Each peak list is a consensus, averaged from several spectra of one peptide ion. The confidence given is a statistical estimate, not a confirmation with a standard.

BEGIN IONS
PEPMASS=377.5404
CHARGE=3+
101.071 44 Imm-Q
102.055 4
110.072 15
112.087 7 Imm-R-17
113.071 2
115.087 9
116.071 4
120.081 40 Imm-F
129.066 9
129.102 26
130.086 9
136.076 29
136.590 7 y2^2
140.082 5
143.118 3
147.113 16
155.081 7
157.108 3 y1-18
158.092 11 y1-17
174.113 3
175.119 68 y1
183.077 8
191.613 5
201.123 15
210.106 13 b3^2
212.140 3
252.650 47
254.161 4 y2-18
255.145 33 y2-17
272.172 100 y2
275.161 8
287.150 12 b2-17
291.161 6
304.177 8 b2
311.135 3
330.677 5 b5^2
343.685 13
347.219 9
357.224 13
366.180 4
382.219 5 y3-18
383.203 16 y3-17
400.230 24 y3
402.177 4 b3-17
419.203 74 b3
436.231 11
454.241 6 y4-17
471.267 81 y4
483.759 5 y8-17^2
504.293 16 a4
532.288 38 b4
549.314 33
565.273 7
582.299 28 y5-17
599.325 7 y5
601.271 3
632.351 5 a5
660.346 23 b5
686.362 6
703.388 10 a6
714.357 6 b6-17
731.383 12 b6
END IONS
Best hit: FRDIQAQPR (confidence 0.99)
Modified residues: none
Calculated monoisotopic mass: 1129.5992 Da
Intensity explained: 68%
Order not fixed by the main ion series: F1-R2

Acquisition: Organism(s): Escherichia coli. Peptide fragmentation: HCD.